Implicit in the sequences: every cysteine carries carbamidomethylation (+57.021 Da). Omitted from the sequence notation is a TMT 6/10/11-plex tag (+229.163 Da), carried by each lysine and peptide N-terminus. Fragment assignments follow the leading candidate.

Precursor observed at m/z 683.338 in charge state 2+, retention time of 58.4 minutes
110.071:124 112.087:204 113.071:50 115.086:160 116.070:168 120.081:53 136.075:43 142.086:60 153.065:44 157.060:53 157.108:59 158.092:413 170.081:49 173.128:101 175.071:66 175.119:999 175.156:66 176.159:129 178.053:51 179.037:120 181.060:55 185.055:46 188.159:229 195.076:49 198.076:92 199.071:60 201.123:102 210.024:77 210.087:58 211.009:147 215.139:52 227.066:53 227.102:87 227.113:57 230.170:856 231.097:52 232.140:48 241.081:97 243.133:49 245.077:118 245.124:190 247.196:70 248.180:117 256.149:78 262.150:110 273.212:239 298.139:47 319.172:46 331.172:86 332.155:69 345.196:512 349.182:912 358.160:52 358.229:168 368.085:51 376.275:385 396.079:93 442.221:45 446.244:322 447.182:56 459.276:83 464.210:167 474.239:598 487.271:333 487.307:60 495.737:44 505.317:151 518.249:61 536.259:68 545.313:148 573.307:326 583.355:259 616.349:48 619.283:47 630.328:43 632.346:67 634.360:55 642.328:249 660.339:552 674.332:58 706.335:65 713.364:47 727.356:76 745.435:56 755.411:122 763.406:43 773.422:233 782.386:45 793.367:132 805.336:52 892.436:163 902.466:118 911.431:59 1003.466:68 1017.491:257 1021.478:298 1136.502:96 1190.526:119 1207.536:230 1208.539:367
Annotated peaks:
ion	m/z
y1	175.119
y2	262.150
y3	349.182
y4	464.210
y6	706.335
y7	793.367
y8	892.436
y9	1021.478
b1	345.196
b2	474.239
b3	573.307
b4	660.339
b5	773.422
b6	902.466
b7	1017.491
y1-H2O	157.108
y1-NH3	158.092
y2-NH3	245.124
y3-H2O	331.172
y3-NH3	332.155
y4-NH3	447.182
y9-H2O	1003.466
b4-H2O	642.328
b5-H2O	755.411
a2	446.244
a3	545.313
a4	632.346
prec-H2O++	674.332
internal SS-H2O	157.060
internal SL-CO	173.128
internal SS	175.071
internal SL	201.123
internal LE-CO	215.139
internal ED-H2O	227.066
internal LE	243.133
internal ED	245.077
internal LED	358.160
immonium R-NH3	112.087
whole tag	230.170
Assignment: DEVSLEDSSR - 0.99
Modified residues: only the fixed ones; Calculated monoisotopic mass: 1364.6622 Da; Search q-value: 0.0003; Source protein: Stromal interaction molecule 2 (STIM2, Q9P246); Measured neutral mass: 1364.661 Da; Stretches of unproven order: none

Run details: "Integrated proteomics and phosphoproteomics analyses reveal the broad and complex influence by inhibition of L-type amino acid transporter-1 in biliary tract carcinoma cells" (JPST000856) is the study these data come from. The sample comes from Homo sapiens. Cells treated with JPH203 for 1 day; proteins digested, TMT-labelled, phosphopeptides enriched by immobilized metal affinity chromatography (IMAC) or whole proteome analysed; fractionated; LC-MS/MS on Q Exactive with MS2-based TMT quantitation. Conditions of this sample: strain: KKU-213; material: biliary tract cancer cells; extract: whole proteome. Proteins were subjected to digestion with trypsin. The spectra were recorded on Q Exactive.